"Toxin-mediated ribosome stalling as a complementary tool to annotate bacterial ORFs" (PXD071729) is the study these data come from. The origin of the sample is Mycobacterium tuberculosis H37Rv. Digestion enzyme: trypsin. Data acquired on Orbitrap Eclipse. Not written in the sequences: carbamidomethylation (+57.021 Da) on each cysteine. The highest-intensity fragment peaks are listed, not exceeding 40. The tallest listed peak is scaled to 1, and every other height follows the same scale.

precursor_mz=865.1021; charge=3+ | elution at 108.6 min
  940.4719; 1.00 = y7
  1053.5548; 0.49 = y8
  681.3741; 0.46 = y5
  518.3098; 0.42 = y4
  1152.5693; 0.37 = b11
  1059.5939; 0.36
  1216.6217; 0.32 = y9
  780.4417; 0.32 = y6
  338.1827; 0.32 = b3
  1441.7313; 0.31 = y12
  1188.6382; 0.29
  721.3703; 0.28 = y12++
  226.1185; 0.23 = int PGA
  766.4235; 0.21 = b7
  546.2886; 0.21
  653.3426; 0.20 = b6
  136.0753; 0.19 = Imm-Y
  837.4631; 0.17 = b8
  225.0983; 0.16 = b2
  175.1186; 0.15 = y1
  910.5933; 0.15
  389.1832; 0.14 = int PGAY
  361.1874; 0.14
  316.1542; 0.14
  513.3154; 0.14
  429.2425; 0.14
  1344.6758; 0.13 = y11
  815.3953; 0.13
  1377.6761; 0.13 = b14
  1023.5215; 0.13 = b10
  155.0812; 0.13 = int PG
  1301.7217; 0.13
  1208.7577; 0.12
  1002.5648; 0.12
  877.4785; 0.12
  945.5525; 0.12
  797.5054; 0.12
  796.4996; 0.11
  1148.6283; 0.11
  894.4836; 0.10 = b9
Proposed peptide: SHIPAFLAGEEPGAYICVYPFVR
Confidence: 99%
Modified residues: only the fixed ones; Molecular formula: C122H177N29O32S; Calculated monoisotopic mass: 2592.2835 Da; Error: +0.4 ppm; Backbone bonds with an ion: 16 of 22; From protein: Coproheme decarboxylase (chdC, P9WL45); Location: 115-137; Taxon: Mycobacterium tuberculosis; Neutral mass: 2592.284 Da
Another precursor seems to contribute: TDVLLEGGPTLAGAFLR, 2+, precursor 865.48. Ions: 945.5525 y9; 1059.5939 y11; 1188.6382 y12; 1301.7217 y13